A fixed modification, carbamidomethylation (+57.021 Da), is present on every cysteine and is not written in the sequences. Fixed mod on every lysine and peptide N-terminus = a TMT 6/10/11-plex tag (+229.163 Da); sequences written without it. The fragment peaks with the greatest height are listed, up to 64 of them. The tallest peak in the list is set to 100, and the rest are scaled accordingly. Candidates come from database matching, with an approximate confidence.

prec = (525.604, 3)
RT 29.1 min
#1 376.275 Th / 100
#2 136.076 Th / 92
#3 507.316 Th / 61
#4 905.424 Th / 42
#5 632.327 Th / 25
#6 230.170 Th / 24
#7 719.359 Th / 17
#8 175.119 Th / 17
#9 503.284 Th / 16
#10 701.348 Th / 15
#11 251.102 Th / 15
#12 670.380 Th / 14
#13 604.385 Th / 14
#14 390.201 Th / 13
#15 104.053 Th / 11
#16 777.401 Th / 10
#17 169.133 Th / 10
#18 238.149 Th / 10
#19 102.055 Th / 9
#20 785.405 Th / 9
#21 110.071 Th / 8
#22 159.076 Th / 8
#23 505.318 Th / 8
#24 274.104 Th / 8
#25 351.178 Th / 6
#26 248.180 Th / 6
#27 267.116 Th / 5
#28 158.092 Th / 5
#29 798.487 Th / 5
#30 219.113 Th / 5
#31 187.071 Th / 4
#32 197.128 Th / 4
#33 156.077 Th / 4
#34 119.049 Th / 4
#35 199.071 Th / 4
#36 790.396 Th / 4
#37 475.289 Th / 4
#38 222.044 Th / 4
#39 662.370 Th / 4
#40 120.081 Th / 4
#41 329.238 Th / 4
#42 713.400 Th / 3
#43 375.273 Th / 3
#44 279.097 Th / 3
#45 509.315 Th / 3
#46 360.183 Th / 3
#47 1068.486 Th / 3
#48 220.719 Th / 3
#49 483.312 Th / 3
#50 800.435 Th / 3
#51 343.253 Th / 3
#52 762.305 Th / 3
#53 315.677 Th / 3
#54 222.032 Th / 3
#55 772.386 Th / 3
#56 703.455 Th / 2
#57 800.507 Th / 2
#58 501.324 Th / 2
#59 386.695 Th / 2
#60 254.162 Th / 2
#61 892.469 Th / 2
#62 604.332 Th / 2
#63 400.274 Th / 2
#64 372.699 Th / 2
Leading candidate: CIESADYMK
Assignment confidence: 0.99
Runners-up: none found
Modifications: only the fixed ones
Share of listed intensity explained: 73%
Bonds covered: 8 of 8
Observed mass: 1573.790 Da
Order not fixed by the main ion series: none
Ion assignments: 376.275 y(1), 507.316 y(2), 254.162 y(2)^2+, 670.380 y(3), 785.405 y(4), 390.201 b(1), 503.284 b(2), 632.327 b(3), 719.359 b(4), 790.396 b(5), 905.424 b(6), 1068.486 b(7), 701.348 b(4)-H2O, 772.386 b(5)-H2O, 475.289 a(2), 604.332 a(3), 159.076 int. SA, 187.071 int. AD, 251.102 int. DY-CO, 274.104 int. SAD, 279.097 int. DY, 102.055 E immonium, 104.053 M immonium, 136.076 Y immonium, 230.170 whole tag

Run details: Taxonomy: Oceanidesulfovibrio marinus. The sample: run type: fraction series; strain: CS1; material: cells. Enzyme: trypsin. The mass spectrometer used was Q Exactive Plus, with HCD as the fragmentation method.